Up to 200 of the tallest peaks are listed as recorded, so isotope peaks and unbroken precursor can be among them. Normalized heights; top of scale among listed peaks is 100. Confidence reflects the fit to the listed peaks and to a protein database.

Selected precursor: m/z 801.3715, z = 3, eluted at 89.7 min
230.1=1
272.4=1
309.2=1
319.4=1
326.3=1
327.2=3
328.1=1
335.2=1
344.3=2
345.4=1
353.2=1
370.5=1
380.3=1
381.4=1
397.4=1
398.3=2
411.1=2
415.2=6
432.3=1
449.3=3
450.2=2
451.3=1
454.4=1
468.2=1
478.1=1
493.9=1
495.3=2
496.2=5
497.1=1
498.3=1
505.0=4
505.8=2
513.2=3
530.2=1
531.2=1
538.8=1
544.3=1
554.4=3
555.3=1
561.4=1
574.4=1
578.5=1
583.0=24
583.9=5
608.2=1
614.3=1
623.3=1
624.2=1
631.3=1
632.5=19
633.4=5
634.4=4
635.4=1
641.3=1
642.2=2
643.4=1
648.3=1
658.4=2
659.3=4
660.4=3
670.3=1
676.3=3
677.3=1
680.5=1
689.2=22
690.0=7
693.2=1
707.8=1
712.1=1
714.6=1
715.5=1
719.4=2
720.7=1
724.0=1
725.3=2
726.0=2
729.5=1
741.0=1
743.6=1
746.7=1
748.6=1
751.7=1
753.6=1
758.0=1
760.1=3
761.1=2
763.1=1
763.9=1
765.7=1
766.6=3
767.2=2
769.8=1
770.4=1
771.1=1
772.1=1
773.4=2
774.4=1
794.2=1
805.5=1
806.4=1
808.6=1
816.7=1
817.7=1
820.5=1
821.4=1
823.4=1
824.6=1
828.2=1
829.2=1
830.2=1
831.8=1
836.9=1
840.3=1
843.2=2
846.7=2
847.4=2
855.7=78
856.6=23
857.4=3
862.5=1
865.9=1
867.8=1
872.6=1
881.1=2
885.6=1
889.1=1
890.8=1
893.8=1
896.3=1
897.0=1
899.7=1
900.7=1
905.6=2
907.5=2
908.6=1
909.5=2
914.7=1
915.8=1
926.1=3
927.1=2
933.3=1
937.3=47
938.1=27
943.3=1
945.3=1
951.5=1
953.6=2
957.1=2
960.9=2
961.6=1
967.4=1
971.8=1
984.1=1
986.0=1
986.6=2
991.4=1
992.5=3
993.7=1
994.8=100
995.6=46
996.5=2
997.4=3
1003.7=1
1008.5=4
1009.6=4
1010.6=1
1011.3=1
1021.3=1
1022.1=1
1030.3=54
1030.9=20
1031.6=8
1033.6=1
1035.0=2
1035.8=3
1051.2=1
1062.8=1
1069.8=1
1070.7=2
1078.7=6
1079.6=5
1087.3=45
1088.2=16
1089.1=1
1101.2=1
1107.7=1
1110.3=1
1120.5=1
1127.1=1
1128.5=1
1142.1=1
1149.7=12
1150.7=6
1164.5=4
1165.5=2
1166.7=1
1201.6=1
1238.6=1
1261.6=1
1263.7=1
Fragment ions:
y4	449.3
y10++	554.4
y11	1164.5
y11++	583.0
y12++	632.5
y15++	855.7
y16++	937.3
y17++	994.8
y18++	1030.3
y19++	1087.3
b4	415.2
b3-NH3	327.2
b5-NH3	513.2
y13++ or b12-H2O++	689.2
y11 isotope	1165.5
Top hit: DNNADYFWLVGVTSWGKGC[+57.0215]GR, probability 99%
Mods: carbamidomethylation on C19; Chemical formula: C107H152N30O32S; Theoretical neutral mass: 2401.0910 Da; Precursor error: +0.7 ppm; Explained intensity: 50%; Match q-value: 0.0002; Residues whose order the peaks leave open: D1-N2, F7-L9, V12-K17, G18-R21

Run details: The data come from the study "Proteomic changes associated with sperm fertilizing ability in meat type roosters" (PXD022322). The analysed material came from Gallus gallus. Conditions of this sample: material: spermatozoa. Proteins were digested with trypsin. The mass spectrometer used for acquisition was LTQ Orbitrap Velos. MS2 resolution: low (0.5 m/z tolerance).